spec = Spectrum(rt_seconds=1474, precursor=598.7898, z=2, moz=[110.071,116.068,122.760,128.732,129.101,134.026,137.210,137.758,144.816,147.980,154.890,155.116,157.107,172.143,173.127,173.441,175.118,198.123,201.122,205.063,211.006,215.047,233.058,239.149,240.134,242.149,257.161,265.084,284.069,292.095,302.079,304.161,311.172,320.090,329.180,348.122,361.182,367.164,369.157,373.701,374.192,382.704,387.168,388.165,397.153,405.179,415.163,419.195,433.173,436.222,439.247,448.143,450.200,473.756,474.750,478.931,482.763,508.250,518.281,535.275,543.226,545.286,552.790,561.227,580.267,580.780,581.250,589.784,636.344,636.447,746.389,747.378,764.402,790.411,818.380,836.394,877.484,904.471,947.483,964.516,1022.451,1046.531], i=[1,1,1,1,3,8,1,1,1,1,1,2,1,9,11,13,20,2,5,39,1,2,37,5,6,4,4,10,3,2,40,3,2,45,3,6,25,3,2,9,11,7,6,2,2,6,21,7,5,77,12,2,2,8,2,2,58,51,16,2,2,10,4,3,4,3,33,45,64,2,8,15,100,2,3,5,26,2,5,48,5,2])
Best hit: C(cm)ASLQKFGER, probability 50%; else C(cm)ASIQKFGER, probability 50%
Observed mass: 1195.565 Da
Matched peaks for the first candidate: 134.026 [a1], 157.107 [y1-H2O], 173.127 [int. SL-CO], 175.118 [y1], 201.122 [int. SL], 205.063 [a2], 215.047 [b2-H2O], 233.058 [b2], 242.149 [int. LQ], 257.161 [int. QK], 292.095 [a3], 302.079 [b3-H2O], 304.161 [y2], 311.172 [int. SLQ-H2O], 320.090 [b3], 329.180 [int. SLQ], 361.182 [y3], 373.701 [y6-H2O 2+], 374.192 [y6-NH3 2+], 382.704 [y6 2+], 405.179 [a4], 415.163 [b4-H2O], 433.173 [b4], 439.247 [y7 2+], 473.756 [y8-H2O 2+], 482.763 [y8 2+], 508.250 [y4], 518.281 [y9 2+], 543.226 [b5-H2O], 561.227 [b5], 589.784 [precursor-H2O 2+], 636.344 [y5], 746.389 [y6-H2O], 747.378 [y6-NH3], 764.402 [y6], 818.380 [b7-H2O], 836.394 [b7], 877.484 [y7], 947.483 [y8-NH3], 964.516 [y8], 1022.451 [b9]

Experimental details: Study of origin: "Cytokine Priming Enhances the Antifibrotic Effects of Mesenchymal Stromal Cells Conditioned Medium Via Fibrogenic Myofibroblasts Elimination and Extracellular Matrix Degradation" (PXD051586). The sample comes from Homo sapiens. Conditioned medium concentrated on 3 kDa filters, protein quantified by Bradford, trypsin digestion; label-free LC-MS/MS on Ultimate 3000 HPLC with Orbitrap Fusion; Mascot search against human SwissProt. Recorded for this sample: strain: adipose-derived mesenchymal stromal cells; material: conditioned medium; treatment: none (resting); extract: proteins retained on 3 kDa filter. Proteins were cut into peptides with trypsin. Acquired on Orbitrap Fusion.